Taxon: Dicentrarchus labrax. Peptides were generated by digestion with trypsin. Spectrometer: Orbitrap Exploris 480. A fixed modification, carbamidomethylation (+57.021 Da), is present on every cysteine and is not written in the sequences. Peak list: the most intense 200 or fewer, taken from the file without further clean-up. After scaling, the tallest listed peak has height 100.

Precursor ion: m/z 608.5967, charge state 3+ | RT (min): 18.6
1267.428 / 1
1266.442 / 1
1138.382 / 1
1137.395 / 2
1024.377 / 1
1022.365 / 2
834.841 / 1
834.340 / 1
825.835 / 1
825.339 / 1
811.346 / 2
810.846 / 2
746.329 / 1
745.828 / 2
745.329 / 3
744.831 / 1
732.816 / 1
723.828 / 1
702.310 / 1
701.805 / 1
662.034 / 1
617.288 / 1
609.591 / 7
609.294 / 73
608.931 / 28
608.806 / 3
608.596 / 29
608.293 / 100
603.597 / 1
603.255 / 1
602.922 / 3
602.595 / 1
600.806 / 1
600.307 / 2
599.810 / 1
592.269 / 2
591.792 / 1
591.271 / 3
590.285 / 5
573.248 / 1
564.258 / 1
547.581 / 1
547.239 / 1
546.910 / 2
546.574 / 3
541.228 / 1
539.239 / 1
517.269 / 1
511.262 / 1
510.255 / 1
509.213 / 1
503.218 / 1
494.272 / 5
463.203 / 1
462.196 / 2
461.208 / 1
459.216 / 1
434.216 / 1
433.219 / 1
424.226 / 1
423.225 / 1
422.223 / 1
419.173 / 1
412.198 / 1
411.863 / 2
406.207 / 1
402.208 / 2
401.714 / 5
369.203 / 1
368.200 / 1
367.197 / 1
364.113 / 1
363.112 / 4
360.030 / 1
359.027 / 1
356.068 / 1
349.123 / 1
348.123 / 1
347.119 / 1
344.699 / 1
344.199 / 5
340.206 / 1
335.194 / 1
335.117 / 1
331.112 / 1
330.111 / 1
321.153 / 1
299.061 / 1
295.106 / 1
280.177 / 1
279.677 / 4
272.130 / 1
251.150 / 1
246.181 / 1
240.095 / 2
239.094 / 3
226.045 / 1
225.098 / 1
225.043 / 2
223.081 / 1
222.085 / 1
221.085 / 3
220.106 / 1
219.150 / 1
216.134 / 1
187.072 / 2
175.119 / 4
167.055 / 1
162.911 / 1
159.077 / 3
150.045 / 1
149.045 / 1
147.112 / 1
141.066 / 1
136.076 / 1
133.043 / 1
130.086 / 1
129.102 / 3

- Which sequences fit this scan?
  GEMSADRCDDEIRNR
Posterior probability: 0.99

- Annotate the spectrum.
  133.043 (imm(C(cam))); 159.077 (a(2)); 175.119 (y(1)); 187.072 (b(2)); 279.677 (y(4)^2+); 280.177 (y(4)^2+ M+1); 330.111 (internal-EMS-18); 335.194 (y(5)-18^2+); 344.199 (y(5)^2+); 344.699 (y(5)^2+ M+1); 348.123 (internal-EMS); 401.714 (y(6)^2+); 539.239 (y(8)^2+); 546.574 (y(13)^3+); 546.910 (y(13)^3+ M+1); 602.595 (precursor-18^3+); 602.922 (precursor-17^3+); 603.255 (precursor-17^3+ M+1); 608.596 (precursor^3+); 608.931 (precursor^3+ M+1); 617.288 (y(9)^2+); 701.805 (y(11)-17^2+); 702.310 (y(11)-17^2+ M+1); 744.831 (y(12)-18^2+); 745.329 (y(12)-17^2+); 745.828 (y(12)-17^2+ M+1); 746.329 (y(12)-17^2+ M+2); 810.846 (y(13)-17^2+); 811.346 (y(13)-17^2+ M+1); 825.339 (b(14)^2+); 825.835 (b(14)^2+ M+1); 1022.365 (b(9)); 1137.395 (b(10)); 1266.442 (b(11))